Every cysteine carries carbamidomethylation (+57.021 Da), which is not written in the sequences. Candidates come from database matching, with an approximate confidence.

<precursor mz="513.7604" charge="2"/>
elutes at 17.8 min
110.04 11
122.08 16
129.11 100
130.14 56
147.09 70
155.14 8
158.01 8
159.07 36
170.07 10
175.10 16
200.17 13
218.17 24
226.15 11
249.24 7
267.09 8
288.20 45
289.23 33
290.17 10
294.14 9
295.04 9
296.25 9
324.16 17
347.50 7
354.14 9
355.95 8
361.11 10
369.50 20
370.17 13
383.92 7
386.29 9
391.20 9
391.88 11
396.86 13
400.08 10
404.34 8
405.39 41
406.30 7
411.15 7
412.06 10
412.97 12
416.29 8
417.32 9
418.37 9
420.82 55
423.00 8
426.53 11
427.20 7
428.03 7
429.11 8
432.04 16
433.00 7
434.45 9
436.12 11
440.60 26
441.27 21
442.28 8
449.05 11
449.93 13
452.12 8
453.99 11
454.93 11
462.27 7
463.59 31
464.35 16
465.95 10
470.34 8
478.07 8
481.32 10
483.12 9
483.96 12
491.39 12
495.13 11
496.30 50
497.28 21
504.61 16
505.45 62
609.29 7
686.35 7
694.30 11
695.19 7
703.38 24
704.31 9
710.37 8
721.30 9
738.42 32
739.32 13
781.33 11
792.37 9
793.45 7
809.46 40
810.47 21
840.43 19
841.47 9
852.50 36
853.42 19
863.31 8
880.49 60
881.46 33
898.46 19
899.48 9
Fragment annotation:
110.04 → H immonium
129.11 → y1-18
147.09 → y1
200.17 → y2-18
218.17 → y2
289.23 → y3
324.16 → b2
405.39 → b6^2
420.82 → y7^2
462.27 → b3-18
609.29 → b4
686.35 → y6-17
703.38 → y6
704.31 → y6 13C
710.37 → a5
721.30 → b5-17
738.42 → b5
739.32 → b5 13C
792.37 → b6-17
809.46 → b6
810.47 → b6 13C
840.43 → y7
841.47 → y7 13C
863.31 → b7-17
880.49 → b7
881.46 → b7 13C
Best hit: WHREEAAK
Match confidence: 99%
Could also be: none close
Monoisotopic mass: 1025.5043 Da
Error: +1.9 ppm
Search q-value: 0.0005
Measured neutral mass: 1025.506 Da
Residues the ladder does not order: R3-E4

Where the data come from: The sample was taken from Trypanosoma brucei. Conditions of this sample: strain: procyclic form 29-13; material: mitochondrial extract; extract: streptavidin pulldown of biotinylated proteins; genotype: RESC6-TurboID, RESC14 RNAi. Proteolysis was carried out with trypsin. The mass spectrometer used was Orbitrap Fusion Lumos, with HCD as the fragmentation method. Fragment masses are of low resolution, good to about 0.5 m/z.